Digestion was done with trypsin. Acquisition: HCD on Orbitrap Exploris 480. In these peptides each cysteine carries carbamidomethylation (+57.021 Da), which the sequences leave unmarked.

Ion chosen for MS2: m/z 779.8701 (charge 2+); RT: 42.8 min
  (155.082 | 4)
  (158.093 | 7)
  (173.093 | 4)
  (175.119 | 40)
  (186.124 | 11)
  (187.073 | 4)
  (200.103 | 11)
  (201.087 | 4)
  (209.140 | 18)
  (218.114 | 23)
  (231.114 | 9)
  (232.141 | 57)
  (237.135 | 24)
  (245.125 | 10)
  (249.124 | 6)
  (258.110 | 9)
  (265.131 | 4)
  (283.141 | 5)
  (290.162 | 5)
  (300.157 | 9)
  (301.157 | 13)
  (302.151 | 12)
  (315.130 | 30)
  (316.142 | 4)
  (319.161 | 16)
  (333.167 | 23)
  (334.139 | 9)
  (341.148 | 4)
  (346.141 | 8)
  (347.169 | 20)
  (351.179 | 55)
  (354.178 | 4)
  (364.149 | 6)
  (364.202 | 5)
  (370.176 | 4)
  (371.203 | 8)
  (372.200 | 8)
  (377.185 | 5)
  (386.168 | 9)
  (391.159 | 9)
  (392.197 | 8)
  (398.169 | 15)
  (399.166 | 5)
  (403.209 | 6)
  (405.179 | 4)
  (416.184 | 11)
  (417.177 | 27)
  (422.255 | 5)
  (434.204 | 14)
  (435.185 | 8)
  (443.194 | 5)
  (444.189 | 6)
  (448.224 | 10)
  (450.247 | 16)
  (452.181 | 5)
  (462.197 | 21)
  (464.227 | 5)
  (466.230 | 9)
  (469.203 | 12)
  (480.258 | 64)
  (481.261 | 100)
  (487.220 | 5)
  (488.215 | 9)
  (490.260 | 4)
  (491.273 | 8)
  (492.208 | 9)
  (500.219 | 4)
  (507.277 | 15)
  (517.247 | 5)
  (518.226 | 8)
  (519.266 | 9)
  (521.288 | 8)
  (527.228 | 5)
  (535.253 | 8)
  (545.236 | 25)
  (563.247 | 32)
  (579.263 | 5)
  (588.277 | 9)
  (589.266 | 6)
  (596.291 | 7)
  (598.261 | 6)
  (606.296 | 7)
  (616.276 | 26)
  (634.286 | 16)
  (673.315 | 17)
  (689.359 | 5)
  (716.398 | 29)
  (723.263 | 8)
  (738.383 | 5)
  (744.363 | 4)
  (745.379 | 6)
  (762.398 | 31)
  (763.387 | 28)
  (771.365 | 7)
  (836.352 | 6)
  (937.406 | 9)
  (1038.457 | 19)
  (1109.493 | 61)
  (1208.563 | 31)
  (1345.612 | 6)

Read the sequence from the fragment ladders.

Precursor at m/z 779.8701 and 2+, hence neutral mass 1557.726 Da.

Series: y; read from: C-terminus; start: water plus a proton (19.018):
y1 175.119: +156.101 = R
y2 232.141: +57.022 = G
y3 347.169: +115.028 = tentatively D
y4 462.197: +115.028 = D
y ion 836.352: +374.155 = a gap (residues unknown)
y ion 937.406: +101.054 = T
y ion 1038.457: +101.051 = T
y ion 1109.493: +71.036 = A
y ion 1208.563: +99.070 = V
y ion 1345.612: +137.049 = H
Subtracting the last y ion from MH+: 213.12 = a gap that may be G + R, or N + V (this step gives no order)

b series read N-terminus first; origin at a proton (1.007):
b ion 351.179: +350.172 = a gap (residues unknown)
b ion 450.247: +99.068 = V
b ion 521.288: +71.041 = A

Sequence with mass gaps: [213.12 Da]HVATT[374.155 Da]D[115.028 Da]GR.

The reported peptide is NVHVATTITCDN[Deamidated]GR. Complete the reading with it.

213.12 = NV (calculated 213.111)
374.155 = ITC[Carbamidomethyl] (calculated 374.162)
115.028 = N[Deamidated] (calculated 115.027)
Calculated mass 1557.721 Da; observed 1557.726 Da.

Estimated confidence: very high, 99%
Identified fragments:
158.093: y1-NH3
175.119: y1
186.124: a2
232.141: y2
333.167: b3-H2O
347.169: y3
351.179: b3
422.255: a4
444.189: y4-H2O
450.247: b4
462.197: y4
469.203: y8++
521.288: b5
673.315: y12++
836.352: y7
937.406: y8
1038.457: y9
1109.493: y10
1208.563: y11
1345.612: y12